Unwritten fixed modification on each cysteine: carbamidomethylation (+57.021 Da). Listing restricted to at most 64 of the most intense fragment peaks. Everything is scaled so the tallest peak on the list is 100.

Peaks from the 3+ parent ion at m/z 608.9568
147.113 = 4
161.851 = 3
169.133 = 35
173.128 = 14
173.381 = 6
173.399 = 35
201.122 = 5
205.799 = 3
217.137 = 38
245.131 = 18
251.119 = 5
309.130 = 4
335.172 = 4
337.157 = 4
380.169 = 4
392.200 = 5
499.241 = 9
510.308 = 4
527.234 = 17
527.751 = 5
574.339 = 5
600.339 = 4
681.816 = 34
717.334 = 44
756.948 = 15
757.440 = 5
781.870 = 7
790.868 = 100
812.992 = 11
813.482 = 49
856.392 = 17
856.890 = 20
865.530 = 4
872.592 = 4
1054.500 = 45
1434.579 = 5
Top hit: LMFAGGGHPTTAWYGMK (prob. 90%)
PTMs: none
Elemental formula: C84H121N21O21S2
Error: -0.1 ppm
Share of listed intensity explained: 54%
Bonds covered: 7 of 16
Protein's organism: Ferrimicrobium acidiphilum
Termini: one end was not made by the enzyme
Order taken from the database: L1-M2, G5-H8, P9-T10, T11-Y14, G15-M16
Peak assignments: 147.113 = y1+; 335.172 = y3+; 856.392 = y7+; 1054.500 = y9+; 527.751 = y9++; 681.816 = y13++; 717.334 = y14++; 790.868 = y15++; 245.131 = b2+; 392.200 = b3+; 217.137 = a2+; 309.130 = internal GGGH

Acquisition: The sample was prepared from Ferrimicrobium acidiphilum DSM 19497. Sample details: run type: fraction series; strain: DSM 19497; material: cells; fraction: basic reverse phase fraction 04. The digestion used trypsin. Setup: Orbitrap Fusion, HCD.